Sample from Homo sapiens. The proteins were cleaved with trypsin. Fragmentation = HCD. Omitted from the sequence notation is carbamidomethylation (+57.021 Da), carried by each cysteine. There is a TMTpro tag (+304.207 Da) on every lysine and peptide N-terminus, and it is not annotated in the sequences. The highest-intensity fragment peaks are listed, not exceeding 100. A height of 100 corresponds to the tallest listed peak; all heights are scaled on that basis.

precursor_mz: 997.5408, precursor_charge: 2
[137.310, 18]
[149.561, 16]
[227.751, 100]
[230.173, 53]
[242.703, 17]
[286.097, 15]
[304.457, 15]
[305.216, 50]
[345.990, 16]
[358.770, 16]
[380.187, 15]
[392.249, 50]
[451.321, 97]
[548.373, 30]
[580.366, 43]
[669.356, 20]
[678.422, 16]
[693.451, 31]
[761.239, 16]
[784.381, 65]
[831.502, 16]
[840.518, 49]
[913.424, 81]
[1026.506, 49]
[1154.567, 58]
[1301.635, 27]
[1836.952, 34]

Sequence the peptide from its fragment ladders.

The precursor at m/z 997.5408, charge 2+, has a neutral mass of 1993.067 Da.

y ions read from the C-terminal end; the starting point is water plus a proton (19.018):
y1 451.321: +432.303 = K(+304.21)
y2 580.366: +129.045 = E
y3 693.451: +113.085 = L/I
y4 840.518: +147.067 = F
From the last y ion to the whole peptide (MH+): 1153.56 = a stretch that the mass alone does not identify

In the b series, reading runs from the N-terminus and begins at a proton (1.007):
b1 392.249: +391.242 = S with the terminal +304.21
b3 669.356: +277.107 = a mass that would fit N + Y
b4 784.381: +115.025 = D
b5 913.424: +129.043 = E
b6 1026.506: +113.082 = L/I
b7 1154.567: +128.061 = Q
b8 1301.635: +147.068 = F
Taking water and the last b ion from MH+ leaves 674.43 = a stretch that the mass alone does not identify

Reading, N- to C-terminus: S<277.107>DELQFLEK (unresolved stretches are given as masses). L is written for L/I.

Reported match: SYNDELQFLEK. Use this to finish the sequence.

277.107 = YN (calculated 277.106)
The peptide's calculated mass is 1993.065 Da.

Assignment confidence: almost certain, 99%
Assigned peaks: whole tag (305.216), b1 (392.249), y1 (451.321), y2 (580.366), b3 (669.356), y3 (693.451), b4 (784.381), y4 (840.518), b5 (913.424), b6 (1026.506), b7 (1154.567), b8 (1301.635)